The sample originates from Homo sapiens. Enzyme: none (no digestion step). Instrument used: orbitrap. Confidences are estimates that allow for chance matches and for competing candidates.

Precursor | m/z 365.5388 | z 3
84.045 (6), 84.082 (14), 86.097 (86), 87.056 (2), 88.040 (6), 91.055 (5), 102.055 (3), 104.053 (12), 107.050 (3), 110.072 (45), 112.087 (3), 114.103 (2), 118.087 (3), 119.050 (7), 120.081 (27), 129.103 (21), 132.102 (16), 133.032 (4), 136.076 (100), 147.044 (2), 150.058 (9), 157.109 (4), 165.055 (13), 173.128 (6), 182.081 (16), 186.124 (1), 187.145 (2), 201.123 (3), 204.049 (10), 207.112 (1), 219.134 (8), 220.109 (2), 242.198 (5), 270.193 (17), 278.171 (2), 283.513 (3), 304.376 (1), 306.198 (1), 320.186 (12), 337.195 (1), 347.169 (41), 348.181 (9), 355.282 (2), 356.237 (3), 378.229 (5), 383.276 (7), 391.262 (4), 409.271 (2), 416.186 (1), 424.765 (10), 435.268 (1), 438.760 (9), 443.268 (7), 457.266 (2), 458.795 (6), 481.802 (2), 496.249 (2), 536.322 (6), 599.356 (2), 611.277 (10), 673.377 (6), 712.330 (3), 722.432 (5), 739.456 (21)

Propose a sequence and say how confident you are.
RLLTDRASY (very strong, 99%)

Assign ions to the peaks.
immonium Y at 136.076, immonium L/I at 86.097, b2 at 270.193, y1 at 182.081, y5 at 611.277, b3 at 383.276, immonium D at 88.040, a2 at 242.198, b6²⁺ at 378.229, immonium R-NH3 at 112.087, y6 at 712.330, a3 at 355.282, b8²⁺ at 457.266, y4 at 496.249, b5 at 599.356

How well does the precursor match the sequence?
The calculated m/z is 365.5366, so the error is +6.0 ppm.

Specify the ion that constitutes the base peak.
m/z 136.076 represents immonium Y, namely the immonium ion of tyrosine.

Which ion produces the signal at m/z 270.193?
m/z: 270.193 | Ion: b2 | Description: the first 2 residues (RL), charge 1+